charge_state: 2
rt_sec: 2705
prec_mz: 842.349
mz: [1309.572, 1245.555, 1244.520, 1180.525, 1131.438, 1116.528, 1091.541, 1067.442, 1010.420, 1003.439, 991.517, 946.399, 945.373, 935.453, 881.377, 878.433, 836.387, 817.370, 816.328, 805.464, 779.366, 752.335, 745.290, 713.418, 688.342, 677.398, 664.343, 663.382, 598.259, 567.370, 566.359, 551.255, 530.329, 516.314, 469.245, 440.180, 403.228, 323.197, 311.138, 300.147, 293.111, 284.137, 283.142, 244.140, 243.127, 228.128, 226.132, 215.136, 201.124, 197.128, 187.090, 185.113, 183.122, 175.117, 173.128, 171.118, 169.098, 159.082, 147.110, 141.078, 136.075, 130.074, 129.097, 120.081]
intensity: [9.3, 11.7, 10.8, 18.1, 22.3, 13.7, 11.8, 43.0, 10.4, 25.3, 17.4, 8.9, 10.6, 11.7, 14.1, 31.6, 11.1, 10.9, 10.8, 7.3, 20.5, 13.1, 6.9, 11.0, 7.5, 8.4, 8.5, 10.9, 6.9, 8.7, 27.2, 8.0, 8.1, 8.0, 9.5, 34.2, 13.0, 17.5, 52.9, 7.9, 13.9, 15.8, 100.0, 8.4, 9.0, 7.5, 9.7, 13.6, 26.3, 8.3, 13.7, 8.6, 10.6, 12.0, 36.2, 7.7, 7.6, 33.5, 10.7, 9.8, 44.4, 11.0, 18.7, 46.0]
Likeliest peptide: FYELGEEAM(+15.99)EM(+15.99)FR - high
Mods: oxidation on M9 and oxidation on M11
Formula: C74H106N16O25S2
Backbone bonds with an ion: 8 of 12
Observed mass: 1682.683 Da
Peak identities: a2 = 283.142 | b2 = 311.138 | imm(F) = 120.081 | imm(Y) = 136.075 | y9-CH4SO = 1067.442 | b3 = 440.180 | y9 = 1131.438 | y10-CH4SO = 1180.525 | y7-CH4SO = 881.377 | y6-CH4SO = 752.335 | y1 = 175.117 | y6 = 816.328 | y10 = 1244.520 | y7 = 945.373 | y8-CH4SO = 1010.420 | y5 = 745.290 | y4 = 598.259

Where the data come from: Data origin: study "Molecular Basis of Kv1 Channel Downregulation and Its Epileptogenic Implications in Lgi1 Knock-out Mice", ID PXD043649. The analysed material came from Mus musculus. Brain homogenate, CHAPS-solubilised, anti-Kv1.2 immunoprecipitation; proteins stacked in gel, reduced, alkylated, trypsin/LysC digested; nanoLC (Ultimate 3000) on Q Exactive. Recorded for this sample: extract: anti-Kv1.2 immunoprecipitate (CHAPS-solubilised). The proteins had been digested by trypsin. Instrument for these spectra: Q Exactive.